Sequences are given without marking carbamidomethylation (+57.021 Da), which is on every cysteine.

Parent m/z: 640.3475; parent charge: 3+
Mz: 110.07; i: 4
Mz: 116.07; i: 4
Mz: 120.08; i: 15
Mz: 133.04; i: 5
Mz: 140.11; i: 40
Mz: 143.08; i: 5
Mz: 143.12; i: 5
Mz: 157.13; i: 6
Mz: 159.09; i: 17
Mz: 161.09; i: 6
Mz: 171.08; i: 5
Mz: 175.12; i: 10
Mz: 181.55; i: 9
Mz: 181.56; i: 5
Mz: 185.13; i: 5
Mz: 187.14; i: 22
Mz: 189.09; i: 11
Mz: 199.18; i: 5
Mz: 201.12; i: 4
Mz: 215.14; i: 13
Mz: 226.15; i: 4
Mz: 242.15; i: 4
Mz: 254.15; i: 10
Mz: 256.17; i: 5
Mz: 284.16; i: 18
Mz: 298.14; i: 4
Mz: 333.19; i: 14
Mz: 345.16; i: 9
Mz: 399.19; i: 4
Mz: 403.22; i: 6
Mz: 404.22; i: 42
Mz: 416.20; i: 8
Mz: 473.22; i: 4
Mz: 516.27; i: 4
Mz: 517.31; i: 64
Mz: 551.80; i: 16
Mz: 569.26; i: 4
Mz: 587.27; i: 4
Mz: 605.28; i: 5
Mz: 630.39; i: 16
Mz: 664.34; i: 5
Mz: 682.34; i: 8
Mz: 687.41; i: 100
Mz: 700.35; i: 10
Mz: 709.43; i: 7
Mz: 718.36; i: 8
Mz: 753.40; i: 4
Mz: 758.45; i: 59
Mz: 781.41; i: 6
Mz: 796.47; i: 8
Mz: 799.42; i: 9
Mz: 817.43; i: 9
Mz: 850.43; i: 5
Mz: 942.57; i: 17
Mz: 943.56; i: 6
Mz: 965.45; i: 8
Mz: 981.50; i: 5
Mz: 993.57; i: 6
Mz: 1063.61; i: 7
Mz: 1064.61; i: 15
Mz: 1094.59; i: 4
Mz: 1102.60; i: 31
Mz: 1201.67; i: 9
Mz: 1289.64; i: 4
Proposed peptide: STLTDSLVCK[+56.0262]AGIIASAR
Probability: 0.90
Modifications: propionylation on K10
Chemical formula: C81H143N23O28S
Precursor mass error: +0.7 ppm
Bonds covered: 13 of 17
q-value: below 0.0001
Source protein: Elongation factor 2 (EEF2, P13639)
Organism: Homo sapiens
Neutral mass: 1918.021 Da
Peaks accounted for: 175.12: y1 +R | 333.19: y3 +SA | 404.22: y4 +A | 517.31: y5 +I | 630.39: y6 +I | 687.41: y7 +G | 758.45: y8 +A | 942.57: y9 +K[+56.0262] | 1102.60: y10 +C | 551.80: y10^2+ | 1201.67: y11 +V | 189.09: b2 +ST | 403.22: b4 +LT | 605.28: b6 +DS | 718.36: b7 +L | 817.43: b8 +V | 1289.64: b12 | 171.08: b2-18 | 284.16: b3-18 | 587.27: b6-18 | 700.35: b7-18 | 799.42: b8-18 | 161.09: a2 | 157.13: int. IA-28 | 185.13: int. IA | 187.14: int. TL-28 | 201.12: int. SL | 215.14: int. TL | 242.15: int. AGI | 256.17: int. K[+56.0262]A | 345.16: int. CK[+56.0262] | 416.20: int. CK[+56.0262]A | 473.22: int. CK[+56.0262]AG | 133.04: immonium C(cam)

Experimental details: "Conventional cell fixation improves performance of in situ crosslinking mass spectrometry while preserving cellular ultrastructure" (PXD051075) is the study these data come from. Organisms in this study: Escherichia coli and Homo sapiens. Sample conditions: strain: A549; material: cells; treatment: 4% formaldehyde fixation; dose: 1 mM labeling reagent; time: 30 min labeling; medium: Ham's F-12K with 10% FBS. Proteolytic enzyme: trypsin. The peptide ions were fragmented by HCD; the mass spectrometer was Orbitrap Eclipse.